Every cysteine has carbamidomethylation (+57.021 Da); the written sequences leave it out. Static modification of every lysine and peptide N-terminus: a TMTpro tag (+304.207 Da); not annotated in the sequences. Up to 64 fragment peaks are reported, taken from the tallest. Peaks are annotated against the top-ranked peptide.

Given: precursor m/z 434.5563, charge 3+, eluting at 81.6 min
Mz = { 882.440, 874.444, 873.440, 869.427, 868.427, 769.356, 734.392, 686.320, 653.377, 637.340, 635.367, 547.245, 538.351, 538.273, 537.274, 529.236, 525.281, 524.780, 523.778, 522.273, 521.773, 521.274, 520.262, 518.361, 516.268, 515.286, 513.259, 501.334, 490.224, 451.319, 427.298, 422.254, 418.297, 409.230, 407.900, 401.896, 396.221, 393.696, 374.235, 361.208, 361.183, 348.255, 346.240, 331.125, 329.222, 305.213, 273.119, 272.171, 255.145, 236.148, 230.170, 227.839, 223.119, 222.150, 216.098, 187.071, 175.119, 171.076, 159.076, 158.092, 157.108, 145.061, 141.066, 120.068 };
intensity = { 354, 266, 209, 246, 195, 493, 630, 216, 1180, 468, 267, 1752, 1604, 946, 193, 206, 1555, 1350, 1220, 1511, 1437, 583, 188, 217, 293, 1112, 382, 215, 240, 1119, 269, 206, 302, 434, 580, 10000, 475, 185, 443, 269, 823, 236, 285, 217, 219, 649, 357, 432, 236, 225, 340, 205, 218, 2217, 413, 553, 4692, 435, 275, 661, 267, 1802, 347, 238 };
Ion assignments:
y_1+ +R: 175.119
y_3+ +AD: 361.183
y_4+ +E: 490.224
y_5+ +G: 547.245
b_1+ +L: 418.297
y_1-H2O+: 157.108
y_1-NH3+: 158.092
y_2-NH3+: 273.119
y_5-H2O+: 529.236
y_6-NH3+: 686.320
y_7-H3PO4++: 393.696
b_2-H3PO4+: 501.334
b_3-H3PO4++: 329.222
b_5-H3PO4++: 422.254
b_7-H3PO4++: 515.286
precursor-H3PO4+++: 401.896
int GE-CO: 159.076
int GE: 187.071
whole tag: 305.213
Putative IDs:
  LT(ph)RGEADR (confidence 99%)
Formula: C44[13C]7H90N15[15N]2O20P | Monoisotopic mass: 1300.6461 Da | Matched intensity: 46% | Bonds covered: 5 of 7 | Source protein: Small ribosomal subunit protein eS10 (RPS10, P46783) | Position in protein: 117-124 | Order taken from the database: T2-R3, A6-D7

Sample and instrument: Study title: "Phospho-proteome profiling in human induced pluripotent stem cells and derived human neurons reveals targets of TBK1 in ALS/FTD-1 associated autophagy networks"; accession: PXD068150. Taxon: Homo sapiens. Experimental condition: method: TMTpro 18-plex, Orbitrap HCD MS2. Digestion enzyme: trypsin. Fragmentation technique: HCD.